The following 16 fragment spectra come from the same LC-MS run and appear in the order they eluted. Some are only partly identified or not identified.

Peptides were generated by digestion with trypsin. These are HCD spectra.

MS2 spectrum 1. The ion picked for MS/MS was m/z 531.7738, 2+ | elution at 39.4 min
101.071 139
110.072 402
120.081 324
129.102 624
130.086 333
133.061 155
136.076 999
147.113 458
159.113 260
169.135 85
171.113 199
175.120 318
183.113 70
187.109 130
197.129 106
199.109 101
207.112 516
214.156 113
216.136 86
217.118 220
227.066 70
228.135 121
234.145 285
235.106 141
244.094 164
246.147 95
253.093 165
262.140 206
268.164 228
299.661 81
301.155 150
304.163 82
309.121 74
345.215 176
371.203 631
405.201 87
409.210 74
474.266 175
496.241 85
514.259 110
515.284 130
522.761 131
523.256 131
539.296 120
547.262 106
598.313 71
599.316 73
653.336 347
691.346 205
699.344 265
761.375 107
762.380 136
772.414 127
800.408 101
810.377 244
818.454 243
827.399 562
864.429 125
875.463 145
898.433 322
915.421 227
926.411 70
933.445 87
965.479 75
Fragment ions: 147.113 [y1] | 262.140 [y2] | 409.210 [y3] | 523.256 [y4] | 691.346 [y6] | 371.203 [b3] | 539.296 [b5] | 653.336 [b6] | 800.408 [b7] | 915.421 [b8] | 129.102 [y1-H2O] | 130.086 [y1-NH3] | 772.414 [a7] | 522.761 [parent-NH3²⁺] | 120.081 [imm(F)]
Match: RVDPANFDK at M+1 [high]
Modifications: none

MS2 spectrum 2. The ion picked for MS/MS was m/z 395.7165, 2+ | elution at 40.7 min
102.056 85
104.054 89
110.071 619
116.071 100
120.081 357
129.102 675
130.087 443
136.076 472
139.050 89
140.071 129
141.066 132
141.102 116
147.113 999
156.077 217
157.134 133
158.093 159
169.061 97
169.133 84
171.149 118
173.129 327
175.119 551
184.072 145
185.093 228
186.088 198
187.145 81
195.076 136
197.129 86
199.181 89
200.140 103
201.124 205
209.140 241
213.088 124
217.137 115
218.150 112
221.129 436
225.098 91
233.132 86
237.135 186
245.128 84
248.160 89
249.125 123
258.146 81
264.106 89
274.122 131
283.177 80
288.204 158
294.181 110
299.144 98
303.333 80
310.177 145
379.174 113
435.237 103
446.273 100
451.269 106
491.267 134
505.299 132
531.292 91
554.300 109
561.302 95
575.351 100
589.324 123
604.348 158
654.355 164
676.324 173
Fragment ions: 147.113 [y1] | 218.150 [y2] | 491.267 [y4] | 604.348 [y5] | 186.088 [b2] | 129.102 [y1-H2O] | 130.087 [y1-NH3] | 200.140 [y2-H2O] | 201.124 [y2-NH3] | 169.061 [b2-NH3] | 158.093 [a2]
Match: ANIC(cam)LAK at M+1 [fairly high]
Modifications: carbamidomethylation on C4

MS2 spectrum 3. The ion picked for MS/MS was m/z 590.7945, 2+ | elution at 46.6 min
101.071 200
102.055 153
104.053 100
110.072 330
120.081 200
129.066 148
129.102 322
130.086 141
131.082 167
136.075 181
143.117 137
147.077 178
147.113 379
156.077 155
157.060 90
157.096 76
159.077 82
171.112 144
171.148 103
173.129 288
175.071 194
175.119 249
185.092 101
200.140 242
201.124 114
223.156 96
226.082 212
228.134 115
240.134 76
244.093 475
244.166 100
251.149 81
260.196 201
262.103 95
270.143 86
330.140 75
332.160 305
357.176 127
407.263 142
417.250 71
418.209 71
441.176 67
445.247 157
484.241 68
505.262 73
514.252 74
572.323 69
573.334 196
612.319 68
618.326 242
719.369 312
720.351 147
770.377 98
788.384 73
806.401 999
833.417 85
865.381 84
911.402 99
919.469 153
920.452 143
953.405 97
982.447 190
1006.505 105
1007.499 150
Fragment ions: 175.119 [y1] | 418.209 [y3] | 618.326 [y5] | 719.369 [y6] | 806.401 [y7] | 1006.505 [y9] | 175.071 [b2] | 262.103 [b3] | 788.384 [y7-H2O] | 157.060 [b2-H2O] | 244.093 [b3-H2O] | 357.176 [b4-H2O] | 147.077 [a2] | 102.055 [imm(E)]
Match: SSSISTSLNER [fairly high]
Modifications: none
Precursor error: +1.1 ppm

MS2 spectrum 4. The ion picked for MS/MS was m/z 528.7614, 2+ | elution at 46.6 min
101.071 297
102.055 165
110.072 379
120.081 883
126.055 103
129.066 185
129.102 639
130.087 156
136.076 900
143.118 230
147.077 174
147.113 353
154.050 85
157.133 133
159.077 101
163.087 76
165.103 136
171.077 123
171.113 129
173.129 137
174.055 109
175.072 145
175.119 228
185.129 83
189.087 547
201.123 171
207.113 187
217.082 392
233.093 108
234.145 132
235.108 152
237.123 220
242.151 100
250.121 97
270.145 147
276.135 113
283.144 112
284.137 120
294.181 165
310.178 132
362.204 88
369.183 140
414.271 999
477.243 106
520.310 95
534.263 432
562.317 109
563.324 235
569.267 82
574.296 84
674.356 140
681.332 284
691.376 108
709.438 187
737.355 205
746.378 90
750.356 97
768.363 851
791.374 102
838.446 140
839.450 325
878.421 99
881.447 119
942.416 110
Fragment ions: 175.119 [y1] | 477.243 [y4] | 534.263 [y5] | 681.332 [y6] | 768.363 [y7] | 881.447 [y8] | 175.072 [b2] | 750.356 [y7-H2O] | 270.145 [b3-H2O] | 147.077 [a2] | 101.071 [imm(Q)] | 120.081 [imm(F)]
Match: SSISFGSSQR at M+1 [high]
Modifications: none

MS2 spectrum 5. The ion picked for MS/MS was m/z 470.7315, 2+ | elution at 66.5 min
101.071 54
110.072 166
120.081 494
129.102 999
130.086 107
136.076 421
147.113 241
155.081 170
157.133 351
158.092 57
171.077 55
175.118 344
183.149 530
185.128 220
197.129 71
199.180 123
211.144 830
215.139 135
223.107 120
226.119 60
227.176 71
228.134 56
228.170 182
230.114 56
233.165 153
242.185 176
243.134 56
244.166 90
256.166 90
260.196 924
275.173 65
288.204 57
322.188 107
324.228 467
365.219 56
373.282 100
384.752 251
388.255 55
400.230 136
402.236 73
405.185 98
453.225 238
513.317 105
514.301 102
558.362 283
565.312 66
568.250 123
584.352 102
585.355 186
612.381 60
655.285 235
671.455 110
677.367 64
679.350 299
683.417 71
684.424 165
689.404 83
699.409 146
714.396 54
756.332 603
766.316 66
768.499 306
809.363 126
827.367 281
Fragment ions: 175.118 [y1] | 322.188 [y2] | 453.225 [y3] | 568.250 [y4] | 655.285 [y5] | 756.332 [y6] | 827.367 [y7] | 185.128 [b2] | 158.092 [y1-NH3] | 809.363 [y7-H2O] | 405.185 [y7-H2O²⁺] | 157.133 [a2] | 120.081 [imm(F)]
Match: LATSDMFR [high]
Modifications: none
Precursor error: +0.0 ppm

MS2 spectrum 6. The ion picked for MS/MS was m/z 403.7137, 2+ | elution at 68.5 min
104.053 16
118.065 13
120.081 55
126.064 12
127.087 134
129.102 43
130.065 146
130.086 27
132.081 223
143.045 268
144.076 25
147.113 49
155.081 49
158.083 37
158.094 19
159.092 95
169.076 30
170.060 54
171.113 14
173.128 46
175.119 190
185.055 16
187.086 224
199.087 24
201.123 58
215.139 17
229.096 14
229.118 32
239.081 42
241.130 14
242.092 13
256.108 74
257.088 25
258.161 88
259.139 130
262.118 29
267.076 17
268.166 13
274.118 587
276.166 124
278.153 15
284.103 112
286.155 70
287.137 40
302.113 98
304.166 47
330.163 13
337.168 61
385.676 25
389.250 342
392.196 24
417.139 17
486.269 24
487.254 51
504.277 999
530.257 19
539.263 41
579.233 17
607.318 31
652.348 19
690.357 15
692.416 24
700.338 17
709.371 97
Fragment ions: 147.113 [y1] | 278.153 [y2] | 392.196 [y3] | 539.263 [y4] | 652.348 [y5] | 709.371 [y6] | 155.081 [b2] | 268.166 [b3] | 129.102 [y1-H2O] | 130.086 [y1-NH3] | 127.087 [a2] | 104.053 [imm(M)] | 120.081 [imm(F)]
Match: PGIFNMK [fairly high]
Modifications: none
Precursor error: -3.5 ppm

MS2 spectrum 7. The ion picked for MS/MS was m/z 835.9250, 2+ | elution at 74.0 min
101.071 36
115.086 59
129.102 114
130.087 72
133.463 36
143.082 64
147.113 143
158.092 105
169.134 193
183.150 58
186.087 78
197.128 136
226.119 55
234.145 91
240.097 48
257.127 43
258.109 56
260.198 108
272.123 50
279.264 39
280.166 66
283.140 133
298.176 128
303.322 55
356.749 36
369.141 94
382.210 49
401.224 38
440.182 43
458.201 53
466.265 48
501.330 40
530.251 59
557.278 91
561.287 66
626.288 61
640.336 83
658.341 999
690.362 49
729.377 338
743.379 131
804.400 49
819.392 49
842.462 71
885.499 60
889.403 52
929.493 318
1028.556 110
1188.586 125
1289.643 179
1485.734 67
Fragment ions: 147.113 [y1] | 234.145 [y2] | 561.287 [y5] | 658.341 [y6] | 729.377 [y7] | 842.462 [y8] | 929.493 [y9] | 1028.556 [y10] | 1188.586 [y11] | 1289.643 [y12] | 743.379 [y14²⁺] | 186.087 [b2] | 283.140 [b3] | 382.210 [b4] | 129.102 [y1-H2O] | 130.087 [y1-NH3] | 640.336 [y6-H2O] | 158.092 [a2] | 169.134 [int PV-CO] | 197.128 [int PV] | 280.166 [int PVT-H2O] | 298.176 [int PVT] | 557.278 [int PVTC(cam)V]
Match: NAPVTC(cam)VSIAPPETSK [high]
Modifications: carbamidomethylation on C6
Precursor error: +0.6 ppm

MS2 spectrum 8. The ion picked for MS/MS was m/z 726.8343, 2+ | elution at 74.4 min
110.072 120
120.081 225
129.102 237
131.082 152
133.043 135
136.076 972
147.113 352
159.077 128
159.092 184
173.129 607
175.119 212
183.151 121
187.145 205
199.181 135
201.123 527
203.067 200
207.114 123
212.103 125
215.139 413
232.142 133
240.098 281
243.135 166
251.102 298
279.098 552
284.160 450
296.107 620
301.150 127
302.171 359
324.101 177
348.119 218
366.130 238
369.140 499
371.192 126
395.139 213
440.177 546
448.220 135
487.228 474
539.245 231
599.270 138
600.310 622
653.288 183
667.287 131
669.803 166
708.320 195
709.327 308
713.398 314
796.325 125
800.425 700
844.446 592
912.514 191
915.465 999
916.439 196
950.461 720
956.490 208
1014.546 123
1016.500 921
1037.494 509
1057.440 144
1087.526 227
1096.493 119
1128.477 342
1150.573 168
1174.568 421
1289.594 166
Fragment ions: 175.119 [y1] | 232.142 [y2] | 487.228 [y5] | 600.310 [y6] | 713.398 [y7] | 800.425 [y8] | 915.465 [y9] | 1016.500 [y10] | 1087.526 [y11] | 1174.568 [y12] | 1289.594 [y13] | 279.098 [b2] | 366.130 [b3] | 348.119 [b3-H2O] | 251.102 [a2] | 136.076 [imm(Y)]
Match: YDSATDSLLTN(-nh3)GGR [medium]

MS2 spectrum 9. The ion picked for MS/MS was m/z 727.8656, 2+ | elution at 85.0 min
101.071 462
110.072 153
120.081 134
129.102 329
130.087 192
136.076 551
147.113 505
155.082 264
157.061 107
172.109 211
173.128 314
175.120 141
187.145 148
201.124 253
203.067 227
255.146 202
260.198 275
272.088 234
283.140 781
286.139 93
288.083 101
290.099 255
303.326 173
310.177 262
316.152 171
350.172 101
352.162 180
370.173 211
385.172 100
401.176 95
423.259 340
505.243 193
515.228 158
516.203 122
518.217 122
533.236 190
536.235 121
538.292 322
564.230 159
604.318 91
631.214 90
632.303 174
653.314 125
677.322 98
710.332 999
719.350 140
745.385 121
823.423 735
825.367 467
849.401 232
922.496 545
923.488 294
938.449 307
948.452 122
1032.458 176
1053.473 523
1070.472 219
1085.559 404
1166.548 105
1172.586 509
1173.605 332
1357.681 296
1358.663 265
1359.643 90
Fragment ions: 147.113 [y1] | 260.198 [y2] | 423.259 [y3] | 538.292 [y4] | 653.314 [y5] | 710.332 [y6] | 823.423 [y7] | 922.496 [y8] | 1085.559 [y9] | 1172.586 [y10] | 1357.681 [y12] | 155.082 [b2] | 283.140 [b3] | 370.173 [b4] | 533.236 [b5] | 632.303 [b6] | 745.385 [b7] | 1032.458 [b10] | 129.102 [y1-H2O] | 130.087 [y1-NH3] | 352.162 [b4-H2O] | 515.228 [b5-H2O] | 516.203 [b5-NH3] | 255.146 [a3] | 505.243 [a5] | 719.350 [parent-NH3²⁺] | 286.139 [int LGD] | 288.083 [int GDD] | 350.172 [int SYV] | 101.071 [imm(Q)] | 136.076 [imm(Y)]
Match: PGQSYVLGDDYLK [high]
Modifications: none
Precursor error: +5.3 ppm

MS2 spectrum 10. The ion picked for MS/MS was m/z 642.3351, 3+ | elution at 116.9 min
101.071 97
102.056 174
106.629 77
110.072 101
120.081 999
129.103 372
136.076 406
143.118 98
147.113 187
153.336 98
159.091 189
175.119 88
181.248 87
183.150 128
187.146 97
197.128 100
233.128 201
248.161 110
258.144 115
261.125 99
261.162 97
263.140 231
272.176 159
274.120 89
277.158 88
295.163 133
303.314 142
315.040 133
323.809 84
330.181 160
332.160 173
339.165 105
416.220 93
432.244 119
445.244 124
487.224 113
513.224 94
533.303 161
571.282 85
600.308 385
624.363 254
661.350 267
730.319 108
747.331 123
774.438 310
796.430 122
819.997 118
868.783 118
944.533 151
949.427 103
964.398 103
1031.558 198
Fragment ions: 147.113 [y1] | 432.244 [y4] | 533.303 [y5] | 661.350 [y6] | 774.438 [y7] | 944.533 [y9] | 1031.558 [y10] | 261.125 [b2] | 332.160 [b3] | 445.244 [b4] | 129.103 [y1-H2O] | 258.144 [y5-H2O²⁺] | 730.319 [b7-NH3] | 233.128 [a2] | 101.071 [imm(Q)] | 102.056 [imm(E)] | 120.081 [imm(F)] | 136.076 [imm(Y)]
Match: PYAIMNGFSGLIQTGEVK [high]
Modifications: none
Precursor error: +3.7 ppm

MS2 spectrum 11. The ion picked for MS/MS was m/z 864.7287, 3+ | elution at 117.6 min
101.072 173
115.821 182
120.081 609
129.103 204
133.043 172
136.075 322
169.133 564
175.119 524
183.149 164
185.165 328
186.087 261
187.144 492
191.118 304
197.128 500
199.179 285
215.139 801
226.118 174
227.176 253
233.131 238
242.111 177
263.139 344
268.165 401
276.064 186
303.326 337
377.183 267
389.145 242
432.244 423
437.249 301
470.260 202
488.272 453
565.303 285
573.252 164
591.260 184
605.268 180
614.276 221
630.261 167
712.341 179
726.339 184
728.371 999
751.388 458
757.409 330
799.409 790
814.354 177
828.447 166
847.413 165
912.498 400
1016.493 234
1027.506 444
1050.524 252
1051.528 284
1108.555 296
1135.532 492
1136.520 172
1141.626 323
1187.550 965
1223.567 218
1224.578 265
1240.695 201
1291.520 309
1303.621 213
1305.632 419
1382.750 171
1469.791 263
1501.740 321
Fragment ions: 175.119 [y1] | 437.249 [y3] | 565.303 [y4] | 728.371 [y5] | 799.409 [y6] | 912.498 [y7] | 1027.506 [y8] | 1187.550 [y9] | 591.260 [b6] | 1291.520 [b13] | 573.252 [b6-H2O] | 268.165 [int LGP] | 101.072 [imm(Q)] | 133.043 [imm(C(cam))] | 136.075 [imm(Y)]
Match: TSSDSLGPDTSNEIC(cam)DLAYQYVR at M+1 [fairly high]
Modifications: carbamidomethylation on C15

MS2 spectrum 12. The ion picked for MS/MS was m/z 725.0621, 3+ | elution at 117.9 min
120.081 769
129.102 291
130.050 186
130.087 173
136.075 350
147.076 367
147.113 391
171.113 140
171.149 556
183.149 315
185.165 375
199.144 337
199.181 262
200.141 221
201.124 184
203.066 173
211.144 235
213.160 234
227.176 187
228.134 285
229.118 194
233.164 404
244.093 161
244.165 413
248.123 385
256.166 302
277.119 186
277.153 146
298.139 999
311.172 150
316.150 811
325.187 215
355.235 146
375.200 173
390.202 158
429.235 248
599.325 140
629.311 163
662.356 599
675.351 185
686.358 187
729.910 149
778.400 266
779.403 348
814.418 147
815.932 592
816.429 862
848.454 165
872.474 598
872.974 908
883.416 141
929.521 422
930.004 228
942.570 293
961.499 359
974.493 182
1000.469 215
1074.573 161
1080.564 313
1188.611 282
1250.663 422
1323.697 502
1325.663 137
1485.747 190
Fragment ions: 147.113 [y1] | 244.165 [y4²⁺] | 729.910 [y12²⁺] | 815.932 [y14²⁺] | 872.474 [y15²⁺] | 203.066 [b2] | 316.150 [b3] | 429.235 [b4] | 129.102 [y1-H2O] | 130.087 [y1-NH3] | 298.139 [b3-H2O] | 375.200 [int IFN] | 120.081 [imm(F)] | 816.429 [y14²⁺ M+1] | 872.974 [y15²⁺ M+1]
Match: DSLLIGDQTRPDIFNLNIK at M+1 [fairly high]
Modifications: none

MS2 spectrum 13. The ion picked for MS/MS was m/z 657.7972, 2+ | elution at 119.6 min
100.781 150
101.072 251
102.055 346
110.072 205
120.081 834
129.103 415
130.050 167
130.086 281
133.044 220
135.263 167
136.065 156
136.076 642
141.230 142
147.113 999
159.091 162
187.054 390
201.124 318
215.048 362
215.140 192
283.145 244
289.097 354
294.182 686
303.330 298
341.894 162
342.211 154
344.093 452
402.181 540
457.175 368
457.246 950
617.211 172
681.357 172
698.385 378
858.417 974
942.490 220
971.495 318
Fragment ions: 147.113 [y1] | 294.182 [y2] | 457.246 [y3] | 698.385 [y5] | 858.417 [y6] | 971.495 [y7] | 215.048 [b2] | 344.093 [b3] | 457.175 [b4] | 617.211 [b5] | 129.103 [y1-H2O] | 130.086 [y1-NH3] | 681.357 [y5-NH3] | 187.054 [a2] | 289.097 [int C(cam)Q] | 402.181 [int LC(cam)Q] | 101.072 [imm(Q)] | 102.055 [imm(E)] | 120.081 [imm(F)] | 133.044 [imm(C(cam))] | 136.076 [imm(Y)]
Match: C(pyrocam)AELC(cam)QIYFK [medium]

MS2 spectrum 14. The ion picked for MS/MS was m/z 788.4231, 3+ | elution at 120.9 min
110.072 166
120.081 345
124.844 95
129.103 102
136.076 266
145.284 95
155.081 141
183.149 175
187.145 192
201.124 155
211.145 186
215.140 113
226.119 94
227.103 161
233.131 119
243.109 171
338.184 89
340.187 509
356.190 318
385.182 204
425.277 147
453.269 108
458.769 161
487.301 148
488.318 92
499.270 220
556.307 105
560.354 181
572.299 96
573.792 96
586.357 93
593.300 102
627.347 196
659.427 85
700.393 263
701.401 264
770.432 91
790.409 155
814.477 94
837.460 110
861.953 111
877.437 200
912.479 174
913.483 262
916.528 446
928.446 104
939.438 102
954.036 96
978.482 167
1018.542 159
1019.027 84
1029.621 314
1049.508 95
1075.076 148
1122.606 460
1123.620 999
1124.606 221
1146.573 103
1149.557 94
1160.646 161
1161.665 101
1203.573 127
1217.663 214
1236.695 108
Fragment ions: 356.190 [y3] | 556.307 [y5] | 627.347 [y6] | 790.409 [y7] | 877.437 [y8] | 978.482 [y9] | 1049.508 [y10] | 1146.573 [y11] | 573.792 [y11²⁺] | 560.354 [b5] | 659.427 [b6] | 916.528 [b8] | 458.769 [b8²⁺] | 1029.621 [b9] | 1160.646 [b10] | 1217.663 [b11] | 201.124 [y2-H2O] | 338.184 [y3-H2O] | 593.300 [y12-H2O²⁺] | 1019.027 [y19-NH3²⁺] | 1075.076 [y20-H2O²⁺] | 226.119 [int GPA] | 110.072 [imm(H)] | 136.076 [imm(Y)]
Match: VPIHIVQELMGPATSYASIHSL [high]
Modifications: none
Precursor error: +5.1 ppm

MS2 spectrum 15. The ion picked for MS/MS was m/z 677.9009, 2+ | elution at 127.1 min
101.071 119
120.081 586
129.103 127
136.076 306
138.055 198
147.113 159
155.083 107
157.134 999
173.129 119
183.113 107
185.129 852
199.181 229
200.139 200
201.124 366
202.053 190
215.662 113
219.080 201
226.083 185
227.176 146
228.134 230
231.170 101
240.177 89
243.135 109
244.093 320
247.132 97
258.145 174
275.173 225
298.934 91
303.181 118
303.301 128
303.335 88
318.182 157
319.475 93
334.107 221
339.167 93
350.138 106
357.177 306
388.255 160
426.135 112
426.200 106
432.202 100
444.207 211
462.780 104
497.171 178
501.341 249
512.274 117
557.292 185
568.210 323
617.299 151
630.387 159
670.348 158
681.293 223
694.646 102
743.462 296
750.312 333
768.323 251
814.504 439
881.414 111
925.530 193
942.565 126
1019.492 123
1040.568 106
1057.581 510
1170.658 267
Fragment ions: 147.113 [y1] | 275.173 [y2] | 388.255 [y3] | 501.341 [y4] | 630.387 [y5] | 743.462 [y6] | 814.504 [y7] | 942.565 [y8] | 1057.581 [y9] | 1170.658 [y10] | 185.129 [b2] | 129.103 [y1-H2O] | 258.145 [y2-NH3] | 925.530 [y8-NH3] | 462.780 [y8-H2O²⁺] | 1040.568 [y9-NH3] | 157.134 [a2] | 357.177 [int LDQ] | 101.071 [imm(Q)]
Match: ALLDQALELIQK [high]
Modifications: none
Precursor error: +0.4 ppm

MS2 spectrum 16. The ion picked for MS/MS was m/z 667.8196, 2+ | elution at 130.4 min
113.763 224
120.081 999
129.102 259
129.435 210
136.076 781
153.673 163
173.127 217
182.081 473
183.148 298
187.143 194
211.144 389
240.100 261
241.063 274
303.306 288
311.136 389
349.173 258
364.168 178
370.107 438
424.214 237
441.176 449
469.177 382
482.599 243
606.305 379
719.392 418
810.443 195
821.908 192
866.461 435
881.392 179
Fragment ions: 349.173 [y3] | 606.305 [y6] | 719.392 [y7] | 866.461 [y8] | 241.063 [b2] | 370.107 [b3] | 469.177 [b4] | 129.102 [y1-H2O] | 441.176 [a4] | 120.081 [imm(F)]
Match: C(pyrocam)PEVFLSAVSDK [medium]